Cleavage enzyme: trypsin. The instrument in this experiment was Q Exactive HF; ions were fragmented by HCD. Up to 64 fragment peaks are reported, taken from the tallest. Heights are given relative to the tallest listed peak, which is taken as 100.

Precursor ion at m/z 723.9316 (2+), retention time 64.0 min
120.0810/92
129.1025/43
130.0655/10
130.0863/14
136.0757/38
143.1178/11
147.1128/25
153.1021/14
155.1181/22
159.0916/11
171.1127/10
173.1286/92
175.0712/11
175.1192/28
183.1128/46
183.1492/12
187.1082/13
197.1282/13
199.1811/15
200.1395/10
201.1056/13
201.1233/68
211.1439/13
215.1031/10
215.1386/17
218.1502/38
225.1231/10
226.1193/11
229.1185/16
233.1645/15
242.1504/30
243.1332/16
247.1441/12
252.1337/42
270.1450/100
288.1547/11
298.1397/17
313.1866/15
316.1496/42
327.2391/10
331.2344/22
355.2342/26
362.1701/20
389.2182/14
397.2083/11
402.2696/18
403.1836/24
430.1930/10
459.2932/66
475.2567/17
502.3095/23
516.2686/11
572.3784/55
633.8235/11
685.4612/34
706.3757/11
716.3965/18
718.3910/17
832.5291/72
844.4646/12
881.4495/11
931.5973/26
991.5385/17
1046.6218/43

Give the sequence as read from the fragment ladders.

Precursor m/z = 723.9316, charge = 2+, neutral mass = 1445.849 Da.

y fragments, read from the C-terminus, starting with one water and one proton (19.018):
y1 147.1128: +128.0950 = K
y2 218.1502: +71.0374 = A
y3 331.2344: +113.0842 = L/I
y4 402.2696: +71.0352 = A
y5 459.2932: +57.0236 = G
y6 572.3784: +113.0852 = L/I
y7 685.4612: +113.0828 = L/I
y8 832.5291: +147.0679 = F
y9 931.5973: +99.0682 = V
y10 1046.6218: +115.0245 = D
MH+ exceeds the last y ion by 400.23, corresponding to a gap, not read here

Start at 1.007 (a proton) and follow the b series from the N-terminus:
b2 201.1233: +200.1160 = a gap, perhaps L/I + S, or T + V
b3 288.1547: +87.0314 = S
b5 516.2686: +228.1139 = a gap, perhaps D + L/I, or E + V

b 288.1547 plus y 1046.6218 differs from the neutral mass plus two protons by 113.09 = L/I

From these steps alone: (200.1160 Da)SLDVFLLGALAK. L is written for L/I.

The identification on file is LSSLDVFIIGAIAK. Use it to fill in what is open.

The gap of 200.1160 is LS, calculated 200.116.
The peptide's calculated mass is 1445.849 Da.

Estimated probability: 0.99
Peak identities: 147.1128 is y1, 218.1502 is y2, 331.2344 is y3, 402.2696 is y4, 459.2932 is y5, 572.3784 is y6, 685.4612 is y7, 832.5291 is y8, 931.5973 is y9, 1046.6218 is y10, 201.1233 is b2, 288.1547 is b3, 516.2686 is b5, 129.1025 is y1-18, 130.0863 is y1-17, 200.1395 is y2-18, 183.1128 is b2-18, 270.1450 is b3-18, 173.1286 is a2, 143.1178 is int IG-28, 171.1127 is int IG, 175.0712 is int SS, 187.1082 is int DV-28, 215.1031 is int DV, 229.1185 is int LD, 242.1504 is int IGA, 247.1441 is int VF, 298.1397 is int SLD-18, 313.1866 is int GAIA, 316.1496 is int SLD, 355.2342 is int IIGA, 362.1701 is int DVF, 403.1836 is int SSLD, 475.2567 is int LDVF, 120.0810 is imm(F)